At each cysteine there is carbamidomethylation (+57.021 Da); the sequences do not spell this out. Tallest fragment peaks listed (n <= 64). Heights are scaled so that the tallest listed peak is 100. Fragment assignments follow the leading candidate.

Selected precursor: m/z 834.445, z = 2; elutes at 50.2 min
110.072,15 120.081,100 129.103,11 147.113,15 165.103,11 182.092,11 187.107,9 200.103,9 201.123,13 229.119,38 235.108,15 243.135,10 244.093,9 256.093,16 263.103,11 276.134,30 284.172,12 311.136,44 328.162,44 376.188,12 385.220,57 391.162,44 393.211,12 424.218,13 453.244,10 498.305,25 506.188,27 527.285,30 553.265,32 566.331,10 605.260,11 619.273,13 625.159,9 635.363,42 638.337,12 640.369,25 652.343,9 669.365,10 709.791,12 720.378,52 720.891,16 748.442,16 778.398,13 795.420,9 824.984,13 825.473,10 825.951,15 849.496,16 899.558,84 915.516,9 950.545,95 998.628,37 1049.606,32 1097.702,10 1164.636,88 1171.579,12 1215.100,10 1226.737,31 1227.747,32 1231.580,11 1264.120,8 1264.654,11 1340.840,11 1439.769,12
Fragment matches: {"immonium H": 110.072, "immonium F": 120.081, "y1-18": 129.103, "y1": 147.113, "a2": 201.123, "b2": 229.119, "int DF-28": 235.108, "int QD": 244.093, "int DF": 263.103, "int FQ": 276.134, "y2": 284.172, "b3": 376.188, "y3": 385.220, "int DFQ": 391.162, "int TTLH": 453.244, "y4": 498.305, "int DFQD": 506.188, "b5": 619.273, "y5": 635.363, "y11-17(2+)": 638.337, "y12(2+)": 720.378, "y6": 748.442, "y7": 849.496, "y8": 950.545, "y9": 1049.606, "y10": 1164.636, "y12": 1439.769}
Call: IDFQDVTTLHITHK
Posterior probability: 99%
Alternative assignments: none close
Mods: none; Elemental formula: C75H118N20O23; Explained intensity: 55%; Taxon: Homo sapiens; Stretches of unproven order: I1-D2

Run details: Origin (species): Homo sapiens. Fragmentation by HCD.